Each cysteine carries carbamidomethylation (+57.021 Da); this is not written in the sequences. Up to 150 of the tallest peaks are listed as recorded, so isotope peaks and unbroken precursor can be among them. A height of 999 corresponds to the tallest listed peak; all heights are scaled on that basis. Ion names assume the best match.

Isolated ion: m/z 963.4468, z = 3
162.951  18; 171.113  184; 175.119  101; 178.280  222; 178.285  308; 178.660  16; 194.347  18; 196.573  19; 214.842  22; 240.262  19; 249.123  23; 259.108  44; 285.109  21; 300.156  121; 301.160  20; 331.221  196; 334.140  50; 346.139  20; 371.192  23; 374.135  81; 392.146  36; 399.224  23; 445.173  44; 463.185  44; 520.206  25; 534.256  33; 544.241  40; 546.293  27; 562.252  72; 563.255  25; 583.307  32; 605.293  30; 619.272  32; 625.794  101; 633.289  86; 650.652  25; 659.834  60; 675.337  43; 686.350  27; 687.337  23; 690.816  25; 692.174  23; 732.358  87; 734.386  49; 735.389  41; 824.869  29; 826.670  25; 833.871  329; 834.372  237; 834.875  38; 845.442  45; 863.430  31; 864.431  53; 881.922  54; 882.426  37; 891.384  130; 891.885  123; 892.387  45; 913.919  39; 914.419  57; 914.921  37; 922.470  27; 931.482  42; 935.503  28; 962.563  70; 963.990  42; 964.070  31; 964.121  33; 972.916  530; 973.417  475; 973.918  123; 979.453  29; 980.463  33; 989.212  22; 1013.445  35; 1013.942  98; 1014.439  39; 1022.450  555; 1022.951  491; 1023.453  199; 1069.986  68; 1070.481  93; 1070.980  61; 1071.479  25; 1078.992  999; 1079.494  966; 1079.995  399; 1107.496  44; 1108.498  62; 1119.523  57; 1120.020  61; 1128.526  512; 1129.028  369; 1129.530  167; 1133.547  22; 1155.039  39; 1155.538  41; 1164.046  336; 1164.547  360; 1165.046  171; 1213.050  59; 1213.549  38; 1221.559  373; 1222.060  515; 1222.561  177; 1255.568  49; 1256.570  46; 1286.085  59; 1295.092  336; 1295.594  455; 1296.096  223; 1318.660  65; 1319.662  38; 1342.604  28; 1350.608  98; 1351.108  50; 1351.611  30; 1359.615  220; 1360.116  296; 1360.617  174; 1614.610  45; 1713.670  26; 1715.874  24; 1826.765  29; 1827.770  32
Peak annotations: 175.119: y1 +R, 331.221: y2 +R, 583.307: y4 +HD, 625.794: y9(2+), 833.871: y13(2+), 891.384: y14(2+) +D, 972.916: y15(2+) +Y, 1022.450: y16(2+) +V, 1078.992: y17(2+) +L, 1128.526: y18(2+) +V, 1164.046: y19(2+) +A, 1221.559: y20(2+) +D, 1295.092: y21(2+) +F, 1359.615: y22(2+) +E, 171.113: b2 +GI, 300.156: b3 +E, 562.252: b5 +FD, 633.289: b6 +A, 732.358: b7 +V, 845.442: b8 +L, 824.869: y13-H2O(2+), 1013.445: y16-H2O(2+), 1013.942: y16-NH3(2+), 1069.986: y17-H2O(2+), 1119.523: y18-H2O(2+), 1155.039: y19-H2O(2+), 1286.085: y21-H2O(2+), 1350.608: y22-H2O(2+), 544.241: b5-H2O, 1213.050: b21-H2O(2+), 534.256: a5, 605.293: a6, 334.140: FDA internal, 374.135: EFD-H2O internal, 392.146: EFD internal, 399.224: DAVL internal, 463.185: EFDA internal, 301.160: b3 isotope, 563.255: b5 isotope, 834.372: y13(2+) isotope, 834.875: y13(2+) 2nd isotope, 891.885: y14(2+) isotope, 892.387: y14(2+) 2nd isotope, 973.417: y15(2+) isotope, 973.918: y15(2+) 2nd isotope, 1014.439: y16-NH3(2+) isotope, 1022.951: y16(2+) isotope, 1023.453: y16(2+) 2nd isotope, 1070.481: y17-H2O(2+) isotope, 1070.980: y17-H2O(2+) 2nd isotope, 1071.479: y17-H2O(2+) 3rd isotope, 1079.494: y17(2+) isotope, 1079.995: y17(2+) 2nd isotope, 1120.020: y18-H2O(2+) isotope, 1129.028: y18(2+) isotope, 1129.530: y18(2+) 2nd isotope, 1155.538: y19-H2O(2+) isotope, 1164.547: y19(2+) isotope, 1165.046: y19(2+) 2nd isotope, 1213.549: b21-H2O(2+) isotope, 1222.060: y20(2+) isotope, 1222.561: y20(2+) 2nd isotope, 1295.594: y21(2+) isotope, 1296.096: y21(2+) 2nd isotope, 1351.108: y22-H2O(2+) isotope, 1351.611: y22-H2O(2+) 2nd isotope, 1360.116: y22(2+) isotope, 1360.617: y22(2+) 2nd isotope
Best candidate: GIEFDAVLVYDASEEHYHTEHDRR, probability 99%
PTMs: none
Chemical formula: C126H182N36O43
Calculated mass: 2887.3161 Da
Mass error: +0.8 ppm
Explained intensity: 84%
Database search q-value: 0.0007
Precursor neutral mass: 2887.319 Da
Order not fixed by the main ion series: G1-I2, A12-E15, H16-E20, H21-D22

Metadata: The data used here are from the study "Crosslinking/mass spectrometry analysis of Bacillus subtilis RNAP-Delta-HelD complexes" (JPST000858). Sulfo-SDA photo-crosslinking, SDS-PAGE band excision, in-gel digestion, StageTip desalting; 10% injected directly, 90% SEC-fractionated (Superdex Peptide); C18 nanoLC, Orbitrap Fusion Lumos DDA, HCD, charge 3-7+. The sample: organism: Bacillus subtilis; material: purified RNA polymerase complex; genotype: RNAP from helD and rpoE (delta) deletion strain; treatment: HelD added; extract: SEC-enriched crosslinked peptides; fraction: SEC fraction 8. enzyme=trypsin. Run on Orbitrap Fusion Lumos.